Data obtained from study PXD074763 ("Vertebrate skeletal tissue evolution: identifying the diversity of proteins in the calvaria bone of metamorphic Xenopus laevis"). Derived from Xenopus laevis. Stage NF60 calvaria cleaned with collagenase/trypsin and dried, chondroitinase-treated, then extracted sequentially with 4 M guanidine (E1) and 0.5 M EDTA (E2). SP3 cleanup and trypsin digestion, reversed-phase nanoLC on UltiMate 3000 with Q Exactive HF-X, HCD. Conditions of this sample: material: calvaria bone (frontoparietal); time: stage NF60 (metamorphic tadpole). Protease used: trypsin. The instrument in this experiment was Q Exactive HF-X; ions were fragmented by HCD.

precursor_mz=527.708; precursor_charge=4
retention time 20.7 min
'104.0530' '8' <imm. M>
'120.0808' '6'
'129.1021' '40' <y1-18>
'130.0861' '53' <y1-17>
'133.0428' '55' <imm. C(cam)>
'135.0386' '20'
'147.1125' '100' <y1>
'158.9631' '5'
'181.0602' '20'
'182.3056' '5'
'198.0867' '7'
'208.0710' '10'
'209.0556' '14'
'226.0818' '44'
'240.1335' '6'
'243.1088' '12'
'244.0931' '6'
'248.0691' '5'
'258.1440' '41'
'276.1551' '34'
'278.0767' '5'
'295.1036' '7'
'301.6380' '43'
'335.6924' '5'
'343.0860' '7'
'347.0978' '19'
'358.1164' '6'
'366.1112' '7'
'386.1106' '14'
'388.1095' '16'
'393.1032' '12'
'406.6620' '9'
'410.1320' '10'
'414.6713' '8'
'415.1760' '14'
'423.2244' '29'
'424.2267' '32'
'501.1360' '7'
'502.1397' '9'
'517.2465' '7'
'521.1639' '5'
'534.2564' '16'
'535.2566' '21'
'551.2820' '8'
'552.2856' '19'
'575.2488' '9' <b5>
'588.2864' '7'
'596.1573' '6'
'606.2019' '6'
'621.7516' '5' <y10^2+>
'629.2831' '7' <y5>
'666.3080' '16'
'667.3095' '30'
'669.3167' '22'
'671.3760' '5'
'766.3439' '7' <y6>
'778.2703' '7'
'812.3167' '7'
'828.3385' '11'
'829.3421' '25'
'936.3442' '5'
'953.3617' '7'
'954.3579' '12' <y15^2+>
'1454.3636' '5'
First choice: LSC[Carbamidomethyl]VDMC[Carbamidomethyl]TEMDHGC[Carbamidomethyl]QHK, fairly confident, 90%
Theoretical neutral mass: 2106.8050 Da
Bond coverage: 6 of 16